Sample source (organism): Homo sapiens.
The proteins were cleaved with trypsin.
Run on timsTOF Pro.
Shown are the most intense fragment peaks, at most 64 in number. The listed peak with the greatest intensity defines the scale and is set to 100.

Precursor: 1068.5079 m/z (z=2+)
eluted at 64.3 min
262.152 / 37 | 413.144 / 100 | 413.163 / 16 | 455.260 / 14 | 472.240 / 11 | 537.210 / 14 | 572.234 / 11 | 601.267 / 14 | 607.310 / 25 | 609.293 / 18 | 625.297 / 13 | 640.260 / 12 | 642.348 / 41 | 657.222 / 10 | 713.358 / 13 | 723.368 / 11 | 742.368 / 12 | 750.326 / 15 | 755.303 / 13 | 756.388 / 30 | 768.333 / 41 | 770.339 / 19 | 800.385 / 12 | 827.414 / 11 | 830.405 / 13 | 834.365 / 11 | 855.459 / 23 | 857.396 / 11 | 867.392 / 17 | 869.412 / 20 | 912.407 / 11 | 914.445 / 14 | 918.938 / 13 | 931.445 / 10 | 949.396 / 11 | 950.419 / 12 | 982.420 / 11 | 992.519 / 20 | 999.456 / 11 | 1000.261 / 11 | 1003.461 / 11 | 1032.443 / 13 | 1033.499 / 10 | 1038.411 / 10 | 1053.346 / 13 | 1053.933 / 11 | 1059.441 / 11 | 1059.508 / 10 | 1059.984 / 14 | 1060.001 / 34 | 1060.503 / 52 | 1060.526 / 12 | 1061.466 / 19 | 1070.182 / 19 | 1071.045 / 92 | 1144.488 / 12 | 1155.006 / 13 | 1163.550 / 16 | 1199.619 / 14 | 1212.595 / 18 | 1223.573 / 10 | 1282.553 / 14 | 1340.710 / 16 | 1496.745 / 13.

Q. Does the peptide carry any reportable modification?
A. Yes. Modification(s): trioxidation on C17.

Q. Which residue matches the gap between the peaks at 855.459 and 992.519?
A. The gap equals 137.060 and corresponds to histidine (H), which has a residue mass of 137.059.

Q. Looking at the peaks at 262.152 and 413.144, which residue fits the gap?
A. The step is 150.992; cysteine (C) with trioxidation has residue mass 150.994 and matches it.

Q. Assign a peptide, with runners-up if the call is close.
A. DALTQINVHYGGVQNLC[Trioxidation]SR (confidence 90%)

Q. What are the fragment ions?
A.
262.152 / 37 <y2> | 413.144 / 100 <y3> | 413.163 / 16 <none> | 455.260 / 14 <internal QINV> | 472.240 / 11 <none> | 537.210 / 14 <none> | 572.234 / 11 <none> | 601.267 / 14 <none> | 607.310 / 25 <none> | 609.293 / 18 <none> | 625.297 / 13 <none> | 640.260 / 12 <y5> | 642.348 / 41 <b6> | 657.222 / 10 <none> | 713.358 / 13 <none> | 723.368 / 11 <none> | 742.368 / 12 <none> | 750.326 / 15 <y6-18> | 755.303 / 13 <none> | 756.388 / 30 <b7> | 768.333 / 41 <y6> | 770.339 / 19 <none> | 800.385 / 12 <none> | 827.414 / 11 <none> | 830.405 / 13 <none> | 834.365 / 11 <none> | 855.459 / 23 <b8> | 857.396 / 11 <none> | 867.392 / 17 <y7> | 869.412 / 20 <none> | 912.407 / 11 <none> | 914.445 / 14 <none> | 918.938 / 13 <y16^2> | 931.445 / 10 <none> | 949.396 / 11 <none> | 950.419 / 12 <none> | 982.420 / 11 <none> | 992.519 / 20 <b9> | 999.456 / 11 <none> | 1000.261 / 11 <none> | 1003.461 / 11 <none> | 1032.443 / 13 <none> | 1033.499 / 10 <none> | 1038.411 / 10 <none> | 1053.346 / 13 <none> | 1053.933 / 11 <none> | 1059.441 / 11 <none> | 1059.508 / 10 <parent-18^2> | 1059.984 / 14 <none> | 1060.001 / 34 <parent-17^2> | 1060.503 / 52 <parent-17^2+i> | 1060.526 / 12 <none> | 1061.466 / 19 <none> | 1070.182 / 19 <none> | 1071.045 / 92 <none> | 1144.488 / 12 <y10> | 1155.006 / 13 <none> | 1163.550 / 16 <none> | 1199.619 / 14 <none> | 1212.595 / 18 <b11> | 1223.573 / 10 <none> | 1282.553 / 14 <none> | 1340.710 / 16 <none> | 1496.745 / 13 <b14>.

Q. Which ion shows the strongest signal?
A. m/z 413.144 corresponds to y3, i.e. the last 3 residues (CSR), charge 1+.

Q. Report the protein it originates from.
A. Plasma membrane calcium-transporting ATPase 4 (ATP2B4, P23634), residues 39 to 57.